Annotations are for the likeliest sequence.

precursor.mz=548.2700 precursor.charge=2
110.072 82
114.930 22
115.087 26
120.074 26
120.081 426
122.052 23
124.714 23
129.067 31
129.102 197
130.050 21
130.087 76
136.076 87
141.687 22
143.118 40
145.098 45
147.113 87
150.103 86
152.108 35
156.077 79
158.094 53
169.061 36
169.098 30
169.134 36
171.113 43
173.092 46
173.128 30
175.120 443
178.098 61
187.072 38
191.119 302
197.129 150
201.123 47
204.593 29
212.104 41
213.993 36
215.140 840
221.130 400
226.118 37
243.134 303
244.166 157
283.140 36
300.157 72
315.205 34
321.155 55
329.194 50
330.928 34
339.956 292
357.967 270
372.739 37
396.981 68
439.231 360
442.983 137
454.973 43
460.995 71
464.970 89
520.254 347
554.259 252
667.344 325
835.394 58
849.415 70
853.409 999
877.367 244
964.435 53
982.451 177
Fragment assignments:
m/z 175.120: y1
m/z 439.231: y3
m/z 554.259: y4
m/z 667.344: y5
m/z 853.409: y7
m/z 982.451: y8
m/z 243.134: b2
m/z 300.157: b3
m/z 158.094: y1-NH3
m/z 321.155: y2-NH3
m/z 835.394: y7-H2O
m/z 964.435: y8-H2O
m/z 215.140: a2
m/z 169.061: int. EG-H2O
m/z 187.072: int. EG
m/z 136.076: Y immonium
Possible identities:
* LEGEIN[Deamidated]TYR (very high)
Modifications: deamidation on N6 | Matched intensity: 47% | Cleavages seen: 7 of 8 | From protein: Keratin, type I cuticular Ha2 (KRT32, Q14532) | Protein positions: 389-397 | Precursor neutral mass: 1094.525 Da | Residues whose order the peaks leave open: T7-Y8

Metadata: Organism(s): Homo sapiens. Enzyme: trypsin. Fragmented by HCD.